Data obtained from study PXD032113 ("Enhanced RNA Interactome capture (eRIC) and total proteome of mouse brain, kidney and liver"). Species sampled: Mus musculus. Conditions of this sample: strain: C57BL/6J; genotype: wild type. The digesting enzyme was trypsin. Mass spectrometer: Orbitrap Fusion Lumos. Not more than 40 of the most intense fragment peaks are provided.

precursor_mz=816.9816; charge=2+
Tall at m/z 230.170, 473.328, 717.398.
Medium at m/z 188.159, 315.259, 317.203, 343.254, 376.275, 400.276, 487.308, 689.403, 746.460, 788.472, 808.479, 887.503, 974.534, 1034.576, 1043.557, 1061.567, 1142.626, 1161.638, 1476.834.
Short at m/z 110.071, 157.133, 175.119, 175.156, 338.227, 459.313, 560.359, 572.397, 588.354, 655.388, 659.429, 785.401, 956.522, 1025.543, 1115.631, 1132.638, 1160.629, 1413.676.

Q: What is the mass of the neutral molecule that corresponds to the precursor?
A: 1631.949 Da, which is the difference m/z − 1.00728 multiplied by 2.

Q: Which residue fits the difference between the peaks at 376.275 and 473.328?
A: A residue mass of 97.053, that of proline (P), matches the observed gap of 97.053.

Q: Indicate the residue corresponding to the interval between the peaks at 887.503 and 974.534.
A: Peak-to-peak difference 87.031; matches serine (S), residue mass 87.032.

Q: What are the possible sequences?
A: (tmt)-LGSTEVASSVPK(tmt), very high, 99%

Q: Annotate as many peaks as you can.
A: 230.170 cleaved tag; 315.259 a(1); 343.254 b(1); 376.275 y(1); 400.276 b(2); 459.313 a(3); 473.328 y(2); 487.308 b(3); 560.359 a(4); 572.397 y(3); 588.354 b(4); 659.429 y(4); 689.403 a(5); 717.398 b(5); 746.460 y(5); 887.503 b(7); 956.522 b(8)-H2O; 974.534 b(8); 1043.557 b(9)-H2O; 1061.567 b(9); 1132.638 a(10); 1142.626 b(10)-H2O; 1160.629 b(10)